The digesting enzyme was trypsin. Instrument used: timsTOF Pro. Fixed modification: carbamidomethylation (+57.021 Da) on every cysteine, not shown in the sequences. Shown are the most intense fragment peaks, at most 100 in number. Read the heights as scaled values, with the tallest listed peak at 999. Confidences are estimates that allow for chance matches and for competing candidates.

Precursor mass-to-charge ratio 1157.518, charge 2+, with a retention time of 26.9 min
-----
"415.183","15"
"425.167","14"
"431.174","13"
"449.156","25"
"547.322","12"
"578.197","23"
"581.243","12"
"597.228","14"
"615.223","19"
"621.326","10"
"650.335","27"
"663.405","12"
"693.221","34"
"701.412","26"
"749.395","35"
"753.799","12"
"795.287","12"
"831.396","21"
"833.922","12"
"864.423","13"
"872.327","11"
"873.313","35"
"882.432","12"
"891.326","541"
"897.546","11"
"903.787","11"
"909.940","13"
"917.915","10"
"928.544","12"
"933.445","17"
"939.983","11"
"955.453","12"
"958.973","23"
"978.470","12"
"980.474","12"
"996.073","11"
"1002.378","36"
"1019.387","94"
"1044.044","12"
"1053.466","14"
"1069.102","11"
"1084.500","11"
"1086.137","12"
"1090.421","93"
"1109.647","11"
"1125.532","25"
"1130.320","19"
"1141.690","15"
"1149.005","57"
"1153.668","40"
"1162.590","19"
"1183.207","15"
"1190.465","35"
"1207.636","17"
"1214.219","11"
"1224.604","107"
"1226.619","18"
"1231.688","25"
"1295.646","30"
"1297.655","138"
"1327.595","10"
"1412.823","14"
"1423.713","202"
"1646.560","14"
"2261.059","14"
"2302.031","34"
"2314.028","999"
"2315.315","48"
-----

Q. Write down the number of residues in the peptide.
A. 21 residues.

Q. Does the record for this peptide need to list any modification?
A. None.

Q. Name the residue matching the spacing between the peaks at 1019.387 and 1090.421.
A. Gap 71.034: alanine (A), residue mass 71.037.

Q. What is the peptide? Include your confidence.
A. HPQSTVVDNFVAQPTDEGDEE, 99%

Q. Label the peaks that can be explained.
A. 449.156 [y4], 578.197 [y5], 650.335 [b6], 693.221 [y6], 749.395 [b7], 864.423 [b8], 873.313 [y8-H2O], 891.326 [y8], 933.445 [b17^2+], 978.470 [b9], 1019.387 [y9], 1090.421 [y10], 1125.532 [b10], 1149.005 [p-NH3^2+], 1224.604 [b11], 1295.646 [b12], 1423.713 [b13], 2314.028 [p]